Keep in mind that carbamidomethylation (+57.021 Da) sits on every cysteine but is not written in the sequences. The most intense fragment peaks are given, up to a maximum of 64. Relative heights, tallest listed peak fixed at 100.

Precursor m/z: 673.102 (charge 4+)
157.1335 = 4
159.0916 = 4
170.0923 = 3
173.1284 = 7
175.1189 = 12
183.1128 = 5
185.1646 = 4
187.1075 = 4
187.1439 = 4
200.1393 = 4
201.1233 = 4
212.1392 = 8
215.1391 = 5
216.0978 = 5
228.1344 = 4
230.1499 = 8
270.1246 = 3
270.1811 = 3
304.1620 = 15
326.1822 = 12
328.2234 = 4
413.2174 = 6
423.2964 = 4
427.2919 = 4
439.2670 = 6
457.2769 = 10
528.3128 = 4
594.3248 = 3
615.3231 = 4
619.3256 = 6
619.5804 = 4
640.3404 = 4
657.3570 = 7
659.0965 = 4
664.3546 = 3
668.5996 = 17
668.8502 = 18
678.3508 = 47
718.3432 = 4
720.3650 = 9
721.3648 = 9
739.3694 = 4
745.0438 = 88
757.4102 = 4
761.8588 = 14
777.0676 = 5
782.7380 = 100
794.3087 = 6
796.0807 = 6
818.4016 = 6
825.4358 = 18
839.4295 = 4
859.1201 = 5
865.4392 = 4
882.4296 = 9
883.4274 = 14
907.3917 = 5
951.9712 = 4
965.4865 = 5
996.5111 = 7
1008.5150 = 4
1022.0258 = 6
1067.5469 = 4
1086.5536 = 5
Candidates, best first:
#1 GGTKIAEIRQISGAMIRISNCEER, very strong
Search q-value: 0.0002; Neutral mass: 2688.379 Da; Order taken from the database: I8-R9, G13-M15, I16-R17, S19-E22
Peak labels:
| m/z | ion |
|---|---|
| 782.74 | y_20+++ |
| 745.04 | y_19+++ |
| 678.35 | y_17+++ |
| 825.44 | y_21+++ |
| 668.85 | precursor-NH3++++ |
| 668.60 | precursor-H2O++++ |
| 304.16 | y_2 |
| 761.86 | y_13++ |
| 175.12 | y_1 |
| 326.18 | b_4-H2O |
| 457.28 | b_5 |
| 721.36 | y_18+++ |
| 882.43 | y_15++ |
| 212.14 | int. TK-H2O |
| 230.15 | int. TK |
| 173.13 | int. IS-CO |
| 657.36 | b_7 |
| 796.08 | b_22+++ |
| 794.31 | y_6 |
| 439.27 | b_5-H2O |
| 619.33 | y_21++++ |
| 818.40 | y_14++ |
| 859.12 | y_22+++ |
| 183.11 | int. IS-H2O |
| 216.10 | b_3 |
| 907.39 | y_7 |
| 619.58 | y_21++++ isotope |
| 201.12 | int. IS |
| 718.34 | y_12++ |
| 951.97 | y_16-NH3++ |
| 1008.52 | y_17-NH3++ |
| 528.31 | b_6 |
| 757.41 | b_15++ |

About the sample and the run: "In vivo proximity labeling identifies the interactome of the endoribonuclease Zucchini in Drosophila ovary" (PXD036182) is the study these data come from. The sample comes from Drosophila melanogaster. Sample conditions: material: ovary; genotype: transgenic Zucchini-TurboID; treatment: bait: Zucchini-TurboID; extract: streptavidin-enriched biotinylated peptides. Cleavage enzyme: trypsin. Acquired on Orbitrap Eclipse with HCD.